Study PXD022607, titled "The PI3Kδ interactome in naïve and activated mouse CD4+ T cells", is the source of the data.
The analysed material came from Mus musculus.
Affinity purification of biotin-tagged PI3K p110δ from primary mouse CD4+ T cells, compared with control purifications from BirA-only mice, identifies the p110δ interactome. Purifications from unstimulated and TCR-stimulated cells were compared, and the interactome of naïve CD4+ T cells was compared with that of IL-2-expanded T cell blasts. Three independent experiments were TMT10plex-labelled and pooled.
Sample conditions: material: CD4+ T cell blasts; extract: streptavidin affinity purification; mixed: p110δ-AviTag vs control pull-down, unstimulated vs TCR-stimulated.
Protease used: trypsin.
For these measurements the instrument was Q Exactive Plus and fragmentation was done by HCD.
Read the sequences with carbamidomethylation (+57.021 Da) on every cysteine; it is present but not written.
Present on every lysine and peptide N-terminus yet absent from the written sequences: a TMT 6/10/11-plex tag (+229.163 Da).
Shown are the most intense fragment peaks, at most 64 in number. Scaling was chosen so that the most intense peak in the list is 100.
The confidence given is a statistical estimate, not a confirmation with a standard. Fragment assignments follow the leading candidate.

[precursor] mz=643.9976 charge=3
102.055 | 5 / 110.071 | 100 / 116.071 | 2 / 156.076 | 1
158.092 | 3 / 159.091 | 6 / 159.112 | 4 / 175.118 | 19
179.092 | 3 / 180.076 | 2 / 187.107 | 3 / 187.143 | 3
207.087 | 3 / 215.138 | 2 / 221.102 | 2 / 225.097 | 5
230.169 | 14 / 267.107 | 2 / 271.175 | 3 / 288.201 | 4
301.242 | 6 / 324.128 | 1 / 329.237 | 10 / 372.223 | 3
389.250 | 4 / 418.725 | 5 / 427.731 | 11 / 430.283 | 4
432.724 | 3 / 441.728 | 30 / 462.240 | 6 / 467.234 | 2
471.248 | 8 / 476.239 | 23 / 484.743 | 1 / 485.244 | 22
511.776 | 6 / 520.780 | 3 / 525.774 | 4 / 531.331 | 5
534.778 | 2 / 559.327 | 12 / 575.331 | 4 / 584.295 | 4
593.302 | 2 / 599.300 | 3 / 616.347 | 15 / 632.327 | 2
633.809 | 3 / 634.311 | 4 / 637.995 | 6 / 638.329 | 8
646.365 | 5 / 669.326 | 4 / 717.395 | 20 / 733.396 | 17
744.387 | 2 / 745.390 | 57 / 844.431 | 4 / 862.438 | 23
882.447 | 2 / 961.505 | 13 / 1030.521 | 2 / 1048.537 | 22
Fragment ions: 102.055: Imm-E; 110.071: Imm-H; 158.092: y1-NH3; 159.091: Imm-W; 159.112: int SV-CO; 175.118: y1; 187.107: int SV; 187.143: int TI-CO; 207.087: int HS-H2O; 215.138: int TI; 225.097: int HS; 230.169: intact tag; 267.107: int EH; 271.175: y2-NH3; 288.201: y2; 301.242: a1; 324.128: int GEH; 329.237: b1; 372.223: y3-NH3; 389.250: y3; 430.283: b2; 432.724: b6-H2O 2+; 441.728: b6 2+; 476.239: b7-H2O 2+; 485.244: b7 2+; 525.774: b8-H2O 2+; 531.331: a3; 534.778: b8 2+; 559.327: b3; 575.331: y4; 584.295: y10-H2O 2+; 593.302: y10 2+; 599.300: b9 2+; 616.347: b4; 633.809: b10-H2O 2+; 634.311: b10-H2O 2+ 13C; 637.995: p-H2O 3+; 638.329: p-NH3 3+; 646.365: y5; 669.326: b11-H2O 2+; 717.395: a5; 733.396: y6; 745.390: b5; 844.431: y7-H2O; 862.438: y7; 882.447: b6; 961.505: y8; 1030.521: y9-H2O; 1048.537: y9
Likeliest peptide: VTEGEHSVESAWTIR - 99%
Molecular formula: C81[13C]4H133N22[15N]O28 | Precursor error: -4.4 ppm | Bond coverage: 14 of 14 | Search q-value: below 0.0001 | Protein: Protein SHQ1 homolog (Shq1, Q7TMX5) | Protein's organism: Mus musculus | Observed mass: 1928.971 Da